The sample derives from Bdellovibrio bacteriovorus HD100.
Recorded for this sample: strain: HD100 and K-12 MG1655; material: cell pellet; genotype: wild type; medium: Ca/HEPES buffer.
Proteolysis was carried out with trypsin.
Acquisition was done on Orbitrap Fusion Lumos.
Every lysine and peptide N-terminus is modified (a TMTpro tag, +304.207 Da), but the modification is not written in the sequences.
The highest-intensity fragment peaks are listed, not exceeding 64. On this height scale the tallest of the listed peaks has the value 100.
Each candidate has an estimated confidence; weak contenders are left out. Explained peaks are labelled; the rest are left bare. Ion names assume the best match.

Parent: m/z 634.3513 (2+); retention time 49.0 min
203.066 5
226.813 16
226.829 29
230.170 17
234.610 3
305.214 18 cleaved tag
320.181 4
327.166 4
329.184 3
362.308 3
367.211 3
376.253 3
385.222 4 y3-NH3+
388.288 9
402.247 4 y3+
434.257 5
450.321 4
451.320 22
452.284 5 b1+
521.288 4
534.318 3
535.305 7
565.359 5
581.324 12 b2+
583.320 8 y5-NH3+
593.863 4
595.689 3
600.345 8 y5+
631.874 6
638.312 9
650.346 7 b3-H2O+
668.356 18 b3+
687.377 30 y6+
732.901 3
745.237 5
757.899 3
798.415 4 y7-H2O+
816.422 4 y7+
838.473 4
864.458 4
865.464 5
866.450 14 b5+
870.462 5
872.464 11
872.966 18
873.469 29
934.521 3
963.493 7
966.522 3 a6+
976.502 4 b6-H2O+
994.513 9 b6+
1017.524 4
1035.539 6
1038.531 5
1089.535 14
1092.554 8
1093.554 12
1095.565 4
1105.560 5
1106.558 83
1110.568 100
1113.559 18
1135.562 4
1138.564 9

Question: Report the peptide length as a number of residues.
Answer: 8 residues.

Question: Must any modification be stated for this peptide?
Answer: The answer is no.

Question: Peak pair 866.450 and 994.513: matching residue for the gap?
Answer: Measured gap 128.063 versus residue mass 128.059: a match to glutamine (Q).

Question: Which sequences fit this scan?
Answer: FESPTQVR, 99%

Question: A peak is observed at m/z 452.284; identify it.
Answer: The ion at m/z 452.284 is b1+, corresponding to the first residue (F), charge 1+.